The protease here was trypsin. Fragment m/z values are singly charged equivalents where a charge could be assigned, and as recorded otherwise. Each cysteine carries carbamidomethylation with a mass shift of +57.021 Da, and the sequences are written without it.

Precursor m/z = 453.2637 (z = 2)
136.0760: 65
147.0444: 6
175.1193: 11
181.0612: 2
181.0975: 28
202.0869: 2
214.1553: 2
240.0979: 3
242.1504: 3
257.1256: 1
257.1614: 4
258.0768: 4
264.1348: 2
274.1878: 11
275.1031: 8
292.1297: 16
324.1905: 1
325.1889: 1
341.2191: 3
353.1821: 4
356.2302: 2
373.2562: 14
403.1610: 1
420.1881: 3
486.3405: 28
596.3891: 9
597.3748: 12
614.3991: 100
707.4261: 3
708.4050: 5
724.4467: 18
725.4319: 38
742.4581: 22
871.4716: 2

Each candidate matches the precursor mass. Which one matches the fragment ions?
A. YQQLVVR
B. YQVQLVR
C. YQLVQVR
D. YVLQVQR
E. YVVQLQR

Answer: A
Matching the b and y ions to the spectrum gives 8 for A, 5 for B, 5 for C, 2 for D and 2 for E.

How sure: 0.99
Peak annotations:
y1	175.1193
y2	274.1878
y3	373.2562
y4	486.3405
y5	614.3991
y6	742.4581
b2	292.1297
b3	420.1881
y2-NH3	257.1614
y3-NH3	356.2302
y5-NH3	597.3748
y6-NH3	725.4319
b2-NH3	275.1031
b3-NH3	403.1610
a2	264.1348
internal QL-CO	214.1553
internal QL	242.1504
internal QQ	257.1256
internal QLV	341.2191
imm(Y)	136.0760